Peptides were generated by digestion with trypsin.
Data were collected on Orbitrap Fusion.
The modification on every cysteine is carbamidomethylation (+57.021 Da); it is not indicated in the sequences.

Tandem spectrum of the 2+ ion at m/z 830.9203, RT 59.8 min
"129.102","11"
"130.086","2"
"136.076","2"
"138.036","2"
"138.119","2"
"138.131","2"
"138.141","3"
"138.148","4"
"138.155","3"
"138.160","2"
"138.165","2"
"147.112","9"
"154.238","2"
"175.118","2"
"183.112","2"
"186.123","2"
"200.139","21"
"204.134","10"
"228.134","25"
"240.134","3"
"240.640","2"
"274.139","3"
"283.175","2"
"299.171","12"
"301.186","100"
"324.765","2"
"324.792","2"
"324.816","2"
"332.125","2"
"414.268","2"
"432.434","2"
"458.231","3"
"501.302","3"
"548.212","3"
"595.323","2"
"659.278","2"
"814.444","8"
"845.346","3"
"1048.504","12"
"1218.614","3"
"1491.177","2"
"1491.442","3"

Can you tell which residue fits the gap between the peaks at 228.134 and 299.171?
Observed 71.037, residue mass 71.037, matched to alanine (A).

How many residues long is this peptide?
18 residues long.

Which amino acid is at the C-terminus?
The residue is lysine (K).

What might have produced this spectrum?
NLAGSGISM(ox)GNAASIPGK - high, 99%

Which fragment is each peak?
{"129.102": "y1-H2O", "130.086": "y1-NH3", "147.112": "y1", "186.123": "y2-H2O", "200.139": "a2", "204.134": "y2", "228.134": "b2", "283.175": "y3-H2O", "299.171": "b3", "301.186": "y3", "414.268": "y4", "501.302": "y5", "595.323": "b7-H2O", "814.444": "y9", "1048.504": "y11", "1218.614": "y13"}

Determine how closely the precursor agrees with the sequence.
The calculated m/z comes out at 830.9198, for an error of +0.6 ppm.

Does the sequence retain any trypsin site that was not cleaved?
Missed cleavages: none.